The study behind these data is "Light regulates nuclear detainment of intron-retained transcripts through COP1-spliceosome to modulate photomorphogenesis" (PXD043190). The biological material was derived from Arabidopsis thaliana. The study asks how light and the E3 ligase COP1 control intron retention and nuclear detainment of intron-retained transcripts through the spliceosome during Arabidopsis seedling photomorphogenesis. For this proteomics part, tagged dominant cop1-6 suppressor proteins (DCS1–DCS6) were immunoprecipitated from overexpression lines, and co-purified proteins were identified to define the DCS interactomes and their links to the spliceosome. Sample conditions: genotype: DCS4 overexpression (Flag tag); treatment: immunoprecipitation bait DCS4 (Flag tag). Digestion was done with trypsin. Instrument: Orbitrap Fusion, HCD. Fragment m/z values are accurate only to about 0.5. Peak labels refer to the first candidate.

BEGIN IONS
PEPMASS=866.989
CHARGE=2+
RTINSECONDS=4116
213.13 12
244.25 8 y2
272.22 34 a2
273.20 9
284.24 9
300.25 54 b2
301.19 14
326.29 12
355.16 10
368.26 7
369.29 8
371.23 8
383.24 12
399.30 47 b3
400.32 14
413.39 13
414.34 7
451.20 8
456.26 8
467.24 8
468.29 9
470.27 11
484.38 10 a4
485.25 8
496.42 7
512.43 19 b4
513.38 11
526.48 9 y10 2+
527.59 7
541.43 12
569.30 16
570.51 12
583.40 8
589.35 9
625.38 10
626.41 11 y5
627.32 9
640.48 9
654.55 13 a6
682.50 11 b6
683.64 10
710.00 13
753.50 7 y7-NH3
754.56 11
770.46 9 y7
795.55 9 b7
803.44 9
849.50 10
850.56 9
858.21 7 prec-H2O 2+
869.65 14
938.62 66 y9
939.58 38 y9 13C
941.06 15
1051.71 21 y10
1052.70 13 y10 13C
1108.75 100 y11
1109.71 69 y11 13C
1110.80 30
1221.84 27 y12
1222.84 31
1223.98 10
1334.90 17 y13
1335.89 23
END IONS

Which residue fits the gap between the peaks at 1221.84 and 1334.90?
Spacing 113.06 -> leucine or isoleucine (L/I), residue mass 113.08.

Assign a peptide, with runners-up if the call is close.
WLVLIGIAPGSPERPQ
How sure: 99%

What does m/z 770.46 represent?
m/z 770.46 is assigned as y7, that is, the last 7 residues (GSPERPQ), charge 1+.